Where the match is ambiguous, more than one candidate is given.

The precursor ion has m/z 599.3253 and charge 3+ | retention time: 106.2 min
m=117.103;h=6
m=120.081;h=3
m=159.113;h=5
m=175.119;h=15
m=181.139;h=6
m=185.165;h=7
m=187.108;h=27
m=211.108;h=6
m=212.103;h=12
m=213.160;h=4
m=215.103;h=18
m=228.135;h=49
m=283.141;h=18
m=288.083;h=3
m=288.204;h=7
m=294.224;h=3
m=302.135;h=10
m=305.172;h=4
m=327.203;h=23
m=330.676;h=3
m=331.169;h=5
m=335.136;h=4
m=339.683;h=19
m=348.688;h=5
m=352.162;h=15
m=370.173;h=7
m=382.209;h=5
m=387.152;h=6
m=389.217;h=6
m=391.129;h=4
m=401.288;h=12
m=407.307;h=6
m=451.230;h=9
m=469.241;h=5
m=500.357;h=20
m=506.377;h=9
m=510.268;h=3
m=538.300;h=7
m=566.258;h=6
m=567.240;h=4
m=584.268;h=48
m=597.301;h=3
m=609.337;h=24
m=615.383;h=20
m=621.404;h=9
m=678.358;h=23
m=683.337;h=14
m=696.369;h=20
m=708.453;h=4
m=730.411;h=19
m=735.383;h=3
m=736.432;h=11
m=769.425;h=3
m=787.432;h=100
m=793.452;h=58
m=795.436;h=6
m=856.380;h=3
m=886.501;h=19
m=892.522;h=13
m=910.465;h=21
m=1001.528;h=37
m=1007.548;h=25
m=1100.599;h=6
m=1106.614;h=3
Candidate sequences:
1. VQVPNASVDVGDDVLLR (99%)
PTMs: none | Elemental formula: C77H130N22O27 | Theoretical neutral mass: 1794.9476 Da | Share of listed intensity explained: 70% | From protein: High affinity nerve growth factor receptor (NTRK1, P04629) | Location: 198-214
Peak assignments:
- 787.432: y7
- 228.135: b2
- 584.268: internal PNASVD
- 1001.528: y9
- 187.108: internal SV
- 609.337: b6
- 678.358: b7-H2O
- 327.203: b3
- 910.465: b9
- 696.369: b7
- 500.357: y4
- 615.383: y5
- 886.501: y8
- 730.411: y6
- 215.103: internal VD
- 283.141: internal PNA
- 175.119: y1
- 401.288: y3
- 212.103: internal PN
- 302.135: internal SVD
- 185.165: internal VL-CO
- 370.173: internal PNAS
- 538.300: b5
- 288.204: y2
- 211.108: b2-NH3
- 1100.599: y10
- 387.152: internal DVGD
- 795.436: b8
- 469.241: internal PNASV
- 382.209: internal VPNA
- 159.113: internal SV-CO
- 213.160: internal VL
- 288.083: internal GDD
- 735.383: y14 2+
- 769.425: y7-H2O

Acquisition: The sample comes from Homo sapiens. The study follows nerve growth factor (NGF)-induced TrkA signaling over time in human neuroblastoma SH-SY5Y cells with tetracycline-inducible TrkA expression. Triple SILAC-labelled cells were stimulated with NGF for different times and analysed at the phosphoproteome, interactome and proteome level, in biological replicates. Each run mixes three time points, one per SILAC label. Sample conditions: strain: SH-SY5Y; material: cells; genotype: tetracycline-inducible TrkA expression, induced; treatment: NGF, unstimulated control (SILAC mix); method: Q Exactive, triple SILAC labelling; extract: TrkA interactome pull-down; silac time points: 0, 5, 10 min. The digest was prepared with trypsin. Fragmentation used: HCD.